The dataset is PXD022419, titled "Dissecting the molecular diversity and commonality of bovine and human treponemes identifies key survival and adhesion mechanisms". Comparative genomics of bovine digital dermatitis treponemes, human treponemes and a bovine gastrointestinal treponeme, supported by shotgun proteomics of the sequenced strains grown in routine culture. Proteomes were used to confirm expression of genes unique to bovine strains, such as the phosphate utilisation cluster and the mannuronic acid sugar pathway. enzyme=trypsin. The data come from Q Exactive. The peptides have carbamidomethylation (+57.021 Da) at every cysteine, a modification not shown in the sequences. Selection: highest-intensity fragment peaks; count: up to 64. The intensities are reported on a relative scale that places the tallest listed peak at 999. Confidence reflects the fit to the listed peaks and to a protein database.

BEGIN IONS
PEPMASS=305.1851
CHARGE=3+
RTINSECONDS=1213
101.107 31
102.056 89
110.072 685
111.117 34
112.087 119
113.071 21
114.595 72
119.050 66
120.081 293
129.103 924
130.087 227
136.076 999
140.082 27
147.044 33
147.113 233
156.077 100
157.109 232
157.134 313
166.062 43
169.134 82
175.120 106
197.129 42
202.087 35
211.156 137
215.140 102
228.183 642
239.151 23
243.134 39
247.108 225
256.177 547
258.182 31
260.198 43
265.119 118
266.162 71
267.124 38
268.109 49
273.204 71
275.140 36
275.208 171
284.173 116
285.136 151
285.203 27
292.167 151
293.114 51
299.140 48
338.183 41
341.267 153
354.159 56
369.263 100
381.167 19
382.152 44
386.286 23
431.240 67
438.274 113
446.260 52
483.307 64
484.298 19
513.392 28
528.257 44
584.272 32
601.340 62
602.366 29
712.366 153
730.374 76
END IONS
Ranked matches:
1) RVINFHK - 0.99
Modified residues: none
Precursor mass error: +4.5 ppm
Share of listed intensity explained: 49%
Protein match: Diaminopropionate ammonia-lyase (ygeX, A0A0B7GRS5)
Location: 28-34
Order not shown by the fragments: R1-V2
Assignments: imm(K) at 101.107, imm(H) at 110.072, imm(R-NH3) at 112.087, imm(F) at 120.081, y1-H2O at 129.103, y1-NH3 at 130.087, y1 at 147.113, a2 at 228.183, b2-NH3 at 239.151, b2 at 256.177, y2-H2O at 266.162, y2 at 284.173, a3 at 341.267, b3 at 369.263, y3 at 431.240, b4 at 483.307, y4-NH3 at 528.257